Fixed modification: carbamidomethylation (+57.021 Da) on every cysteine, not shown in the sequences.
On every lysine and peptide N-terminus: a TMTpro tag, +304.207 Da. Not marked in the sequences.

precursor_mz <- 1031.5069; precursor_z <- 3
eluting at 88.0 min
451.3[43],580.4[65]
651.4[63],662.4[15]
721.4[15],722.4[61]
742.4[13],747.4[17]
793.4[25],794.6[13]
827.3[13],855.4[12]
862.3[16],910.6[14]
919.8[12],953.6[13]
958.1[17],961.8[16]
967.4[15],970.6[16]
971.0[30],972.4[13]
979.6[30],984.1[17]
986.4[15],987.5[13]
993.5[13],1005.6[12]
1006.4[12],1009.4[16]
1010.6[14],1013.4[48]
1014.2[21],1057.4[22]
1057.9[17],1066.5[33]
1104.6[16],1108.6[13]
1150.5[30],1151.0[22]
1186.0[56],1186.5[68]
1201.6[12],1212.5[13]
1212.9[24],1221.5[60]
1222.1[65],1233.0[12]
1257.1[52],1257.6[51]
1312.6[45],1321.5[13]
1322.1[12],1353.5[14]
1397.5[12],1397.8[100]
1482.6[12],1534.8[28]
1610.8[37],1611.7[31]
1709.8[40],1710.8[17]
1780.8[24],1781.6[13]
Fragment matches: 451.3 -> y1, 580.4 -> y2, 651.4 -> y3, 722.4 -> y4, 747.4 -> b4, 793.4 -> y5, 827.3 -> y13^2+, 855.4 -> b14^2+, 910.6 -> b16-H2O^2+, 979.6 -> y6, 984.1 -> b17-H2O^2+, 1014.2 -> y17^2+, 1057.4 -> b18^2+, 1066.5 -> b7, 1108.6 -> y7, 1150.5 -> b19^2+, 1186.5 -> b20^2+, 1221.5 -> b21^2+, 1257.1 -> b22^2+, 1312.6 -> y9, 1321.5 -> b23^2+, 1353.5 -> b10, 1482.6 -> y11, 1610.8 -> b13, 1611.7 -> b13 M+1, 1709.8 -> b14, 1710.8 -> b14 M+1, 1780.8 -> b15, 1781.6 -> b15 M+1
Interpretation: VLDDDGFGDDSGIVAGM[Oxidation]EWAAAEK - 99%
Modifications: oxidation on M17; Elemental formula: C122[13C]14H208N28[15N]4O47S; Monoisotopic mass: 3091.4941 Da; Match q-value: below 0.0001; Taxon: Streptomyces formicae; Order taken from the database: V1-D4, D5-F7, G8-D10, G12-I13, G16-M17

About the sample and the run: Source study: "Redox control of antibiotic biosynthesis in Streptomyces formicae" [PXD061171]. Organism(s): Streptomyces formicae. Recorded for this sample: material: whole-cell biomass; medium: SFM agar; time: 5 days growth. The enzyme used for digestion was trypsin. Run on Orbitrap Eclipse, fragmented with CID. MS2 resolution: low (0.5 m/z tolerance).